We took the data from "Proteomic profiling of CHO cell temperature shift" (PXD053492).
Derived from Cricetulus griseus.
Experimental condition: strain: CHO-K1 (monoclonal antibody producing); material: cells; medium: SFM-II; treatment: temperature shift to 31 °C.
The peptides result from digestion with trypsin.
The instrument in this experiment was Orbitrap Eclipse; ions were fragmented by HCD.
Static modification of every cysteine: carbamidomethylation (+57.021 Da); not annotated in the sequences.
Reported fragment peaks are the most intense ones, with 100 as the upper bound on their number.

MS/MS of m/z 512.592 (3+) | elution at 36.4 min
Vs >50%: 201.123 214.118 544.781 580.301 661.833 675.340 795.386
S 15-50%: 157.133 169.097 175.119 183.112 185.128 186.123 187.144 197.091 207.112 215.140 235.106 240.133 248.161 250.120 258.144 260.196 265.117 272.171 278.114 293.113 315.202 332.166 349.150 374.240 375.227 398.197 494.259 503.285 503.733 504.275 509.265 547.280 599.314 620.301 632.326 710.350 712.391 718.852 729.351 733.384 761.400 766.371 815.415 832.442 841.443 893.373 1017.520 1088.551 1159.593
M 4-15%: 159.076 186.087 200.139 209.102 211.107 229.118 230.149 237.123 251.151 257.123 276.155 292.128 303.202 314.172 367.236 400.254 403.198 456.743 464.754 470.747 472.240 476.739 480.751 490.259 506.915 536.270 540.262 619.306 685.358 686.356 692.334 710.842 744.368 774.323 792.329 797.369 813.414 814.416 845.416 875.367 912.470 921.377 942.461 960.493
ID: VNYAAGQAEKEVEK
Reliability: very high
Close rivals: none in contention
Modifications: none
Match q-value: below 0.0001
Neutral mass: 1534.754 Da
Fragment assignments: a2 (186.123) | b2-NH3 (197.091) | b2 (214.118) | internal AGQ (257.123) | y2-H2O (258.144) | y2 (276.155) | internal NYA (349.150) | y3 (375.227) | y8-NH3²⁺ (472.240) | y8²⁺ (480.751) | p-NH3³⁺ (506.915) | y9²⁺ (509.265) | y10-NH3²⁺ (536.270) | y10²⁺ (544.781) | y11²⁺ (580.301) | y12²⁺ (661.833) | y13-NH3²⁺ (710.350) | y13²⁺ (718.852) | y6-NH3 (744.368) | y6 (761.400) | y7-NH3 (815.415) | y7 (832.442) | y8 (960.493) | y9 (1017.520) | y10 (1088.551) | y11 (1159.593)
Probably co-isolated: LAELHSDLK, charge 2, m/z 513.28; its peaks: b2 (185.128) | y2 (260.196) | b3 (314.172) | y5 (599.314) | b7 (766.371) | y7 (841.443)